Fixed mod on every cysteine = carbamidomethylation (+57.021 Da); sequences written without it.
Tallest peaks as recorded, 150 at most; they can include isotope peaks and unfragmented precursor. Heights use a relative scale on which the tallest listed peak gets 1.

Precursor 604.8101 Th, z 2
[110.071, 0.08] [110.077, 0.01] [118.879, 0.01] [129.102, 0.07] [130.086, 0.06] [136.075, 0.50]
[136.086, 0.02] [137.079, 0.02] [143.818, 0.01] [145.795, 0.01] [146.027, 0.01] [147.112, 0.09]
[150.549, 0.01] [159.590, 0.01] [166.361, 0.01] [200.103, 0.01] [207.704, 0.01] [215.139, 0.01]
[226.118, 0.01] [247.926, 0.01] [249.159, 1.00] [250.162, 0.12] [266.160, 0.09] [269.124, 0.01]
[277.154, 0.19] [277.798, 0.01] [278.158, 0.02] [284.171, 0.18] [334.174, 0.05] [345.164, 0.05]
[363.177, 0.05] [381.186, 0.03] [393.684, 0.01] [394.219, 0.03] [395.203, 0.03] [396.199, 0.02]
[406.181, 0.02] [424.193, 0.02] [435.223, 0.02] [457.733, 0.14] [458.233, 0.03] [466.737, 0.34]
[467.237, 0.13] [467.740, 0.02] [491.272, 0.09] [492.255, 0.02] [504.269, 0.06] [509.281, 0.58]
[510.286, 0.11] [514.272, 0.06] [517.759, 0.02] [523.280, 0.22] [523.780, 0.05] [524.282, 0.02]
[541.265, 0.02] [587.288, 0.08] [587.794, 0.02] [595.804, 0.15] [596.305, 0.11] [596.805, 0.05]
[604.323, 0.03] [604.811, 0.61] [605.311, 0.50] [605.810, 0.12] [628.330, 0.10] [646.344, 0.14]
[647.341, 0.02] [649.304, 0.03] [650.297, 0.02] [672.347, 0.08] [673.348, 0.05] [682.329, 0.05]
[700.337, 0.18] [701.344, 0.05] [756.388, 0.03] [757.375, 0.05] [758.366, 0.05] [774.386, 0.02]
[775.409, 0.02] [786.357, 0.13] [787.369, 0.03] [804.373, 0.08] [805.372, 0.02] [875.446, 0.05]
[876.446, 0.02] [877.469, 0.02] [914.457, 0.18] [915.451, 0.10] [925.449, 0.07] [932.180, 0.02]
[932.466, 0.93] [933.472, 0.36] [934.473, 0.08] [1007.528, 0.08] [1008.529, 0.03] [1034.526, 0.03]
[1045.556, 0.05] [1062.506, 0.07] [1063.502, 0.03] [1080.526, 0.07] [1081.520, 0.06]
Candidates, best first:
- YIGTQHPQHK (0.99)
Modified residues: none
Formula: C54H81N17O15
Error: -3.4 ppm
Explained intensity: 85%
Protein: Trans-1,2-dihydrobenzene-1,2-diol dehydrogenase (DHDH, Q9UQ10)
Taxon: Homo sapiens
Precursor neutral mass: 1207.606 Da
Residues whose order the peaks leave open: P7-Q8
Fragment assignments:
- y(1) +K, 147.11
- y(2) +H, 284.17
- y(4) +PQ, 509.28
- y(5) +H, 646.34
- y(7) +TQ, 875.45
- y(8) +G, 932.47
- y(8)²⁺, 466.74
- y(9) +I, 1045.56
- y(9)²⁺, 523.28
- b(2) +YI, 277.15
- b(3) +G, 334.17
- b(4) +T, 435.22
- b(6) +QH, 700.34
- b(8) +PQ, 925.45
- b(9) +H, 1062.51
- y(1)-H2O, 129.10
- y(1)-NH3, 130.09
- y(2)-H2O, 266.16
- y(3)-H2O, 394.22
- y(3)-NH3, 395.20
- y(4)-H2O, 491.27
- y(4)-NH3, 492.26
- y(6)-NH3, 757.38
- y(8)-H2O, 914.46
- y(8)-H2O²⁺, 457.73
- y(9)-H2O²⁺, 514.27
- b(6)-H2O, 682.33
- a(2), 249.16
- a(6), 672.35
- p-H2O²⁺, 595.80
- p²⁺, 604.81
- int PQ, 226.12
- int QHP, 363.18
- int GTQH, 424.19
- imm(H), 110.07
- imm(Y), 136.08
- imm(Y)+i, 137.08
- a(2)+i, 250.16
- b(2)+i, 278.16
- y(8)-H2O²⁺+i, 458.23
- y(8)²⁺+i, 467.24
- y(8)²⁺+2i, 467.74
- y(4)+i, 510.29
- y(9)²⁺+i, 523.78
- y(9)²⁺+2i, 524.28
- p-H2O²⁺+i, 596.31
- p-H2O²⁺+2i, 596.81
- p²⁺+i, 605.31
- p²⁺+2i, 605.81
- y(5)+i, 647.34
- a(6)+i, 673.35
- b(6)+i, 701.34
- y(7)+i, 876.45
- y(8)+i, 933.47
- y(8)+2i, 934.47
- b(9)+i, 1063.50

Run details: Taxon: Homo sapiens. The method of fragmentation was HCD.